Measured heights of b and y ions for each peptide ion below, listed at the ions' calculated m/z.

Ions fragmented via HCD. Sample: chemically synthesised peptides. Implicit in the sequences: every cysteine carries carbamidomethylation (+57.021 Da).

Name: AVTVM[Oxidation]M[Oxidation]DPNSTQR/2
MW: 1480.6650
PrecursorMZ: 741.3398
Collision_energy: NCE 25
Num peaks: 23
171.113 11 b2
175.119 8 y1
272.160 22 b3
303.178 10 y2
371.229 10 b4
404.225 10 y3
491.257 8 y4
518.264 8 b5
556.229 56 y9^2
605.300 3 y5
605.763 37 y10^2
656.287 100 y11^2
665.300 5 b6
702.353 53 y6
705.821 5 y12^2
780.327 14 b7
817.380 21 y7
964.415 26 y8
991.422 3 b9
1078.454 1 b10
1111.451 44 y9
1210.519 8 y10
1311.567 8 y11

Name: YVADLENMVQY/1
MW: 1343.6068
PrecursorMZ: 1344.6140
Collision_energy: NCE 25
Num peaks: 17
263.139 3 b2
310.140 14 y2
334.176 2 b3
409.208 5 y3
449.203 11 b4
540.249 2 y4
562.287 11 b5
654.292 9 y5
691.330 24 b6
783.334 6 y6
805.373 27 b7
896.418 3 y7
936.413 100 b8
1011.445 2 y8
1035.482 62 b9
1082.482 3 y9
1163.540 25 b10

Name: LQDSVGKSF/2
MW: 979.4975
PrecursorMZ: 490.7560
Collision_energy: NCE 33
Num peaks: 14
166.086 27 y1
242.150 72 b2
253.118 35 y2
312.671 2 y6^2
357.177 22 b3
381.213 31 y3
434.214 6 y8^2
438.235 98 y4
444.209 5 b4
537.303 28 y5
624.335 39 y6
739.362 100 y7
815.426 4 b8
867.421 16 y8